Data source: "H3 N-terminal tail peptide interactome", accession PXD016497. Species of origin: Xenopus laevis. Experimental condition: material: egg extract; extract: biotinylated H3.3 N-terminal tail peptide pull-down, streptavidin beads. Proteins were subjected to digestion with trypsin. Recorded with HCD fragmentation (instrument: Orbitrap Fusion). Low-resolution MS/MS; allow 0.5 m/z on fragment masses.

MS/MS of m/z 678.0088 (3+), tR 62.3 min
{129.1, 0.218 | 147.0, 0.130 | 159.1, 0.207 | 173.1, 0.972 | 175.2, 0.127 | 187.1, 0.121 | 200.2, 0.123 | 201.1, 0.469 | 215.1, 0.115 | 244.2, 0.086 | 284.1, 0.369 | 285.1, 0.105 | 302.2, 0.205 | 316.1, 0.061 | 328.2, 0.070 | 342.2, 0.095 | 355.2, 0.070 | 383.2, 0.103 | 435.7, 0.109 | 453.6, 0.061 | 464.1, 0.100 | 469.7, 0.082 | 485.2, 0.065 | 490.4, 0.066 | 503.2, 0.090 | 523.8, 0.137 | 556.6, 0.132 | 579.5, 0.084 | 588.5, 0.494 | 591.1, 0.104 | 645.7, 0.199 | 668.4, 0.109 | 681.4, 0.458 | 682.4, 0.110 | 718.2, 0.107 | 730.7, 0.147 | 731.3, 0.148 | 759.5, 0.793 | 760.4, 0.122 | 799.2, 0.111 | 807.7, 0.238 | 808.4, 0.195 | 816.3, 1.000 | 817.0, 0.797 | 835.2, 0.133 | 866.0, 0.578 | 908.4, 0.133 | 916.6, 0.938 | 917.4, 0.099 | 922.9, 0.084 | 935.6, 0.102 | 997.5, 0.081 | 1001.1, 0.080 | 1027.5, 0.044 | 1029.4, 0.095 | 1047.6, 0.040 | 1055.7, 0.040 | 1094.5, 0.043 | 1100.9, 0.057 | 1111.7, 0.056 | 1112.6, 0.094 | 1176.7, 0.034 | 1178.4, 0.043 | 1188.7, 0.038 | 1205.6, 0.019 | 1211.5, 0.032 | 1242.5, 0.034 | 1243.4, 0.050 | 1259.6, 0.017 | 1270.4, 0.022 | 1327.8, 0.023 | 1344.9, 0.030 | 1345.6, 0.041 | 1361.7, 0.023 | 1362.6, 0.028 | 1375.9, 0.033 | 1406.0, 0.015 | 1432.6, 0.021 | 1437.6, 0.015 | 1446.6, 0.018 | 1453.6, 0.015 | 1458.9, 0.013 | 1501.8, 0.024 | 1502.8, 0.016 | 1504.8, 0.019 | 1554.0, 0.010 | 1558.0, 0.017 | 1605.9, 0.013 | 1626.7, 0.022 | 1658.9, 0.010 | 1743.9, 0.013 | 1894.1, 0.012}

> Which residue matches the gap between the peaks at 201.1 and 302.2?
It works out to 101.1, which fits threonine (T) (residue mass 101.0).

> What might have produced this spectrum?
1. SLTVNGVADEAALVEECRR (99%)

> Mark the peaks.
y1+ 175.2, y9++ 523.8, y10++ 588.5, y11++ 645.7, y12+ 1361.7, y12++ 681.4, y13++ 731.3, y14++ 759.5, y15++ 816.3, y16++ 866.0, y17++ 916.6, b2+ 201.1, b3+ 302.2, y10-H2O++ 579.5, y15-H2O++ 807.7, b3-H2O+ 284.1, b4-H2O+ 383.2, a2+ 173.1

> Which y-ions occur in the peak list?
y1, y9, y10, y11, y12, y13, y14, y15, y16 and y17.

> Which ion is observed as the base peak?
m/z 816.3 is labelled y15++, which refers to the last 15 residues (NGVADEAALVEECRR), charge 2+.

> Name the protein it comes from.
DnaJ homolog subfamily B member 6-A isoform X1 (dnajb6.L, A0A8J1KYC6), residues 235 to 253 (shared; other genes: 1).

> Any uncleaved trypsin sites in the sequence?
Missed sites: 1, after R18.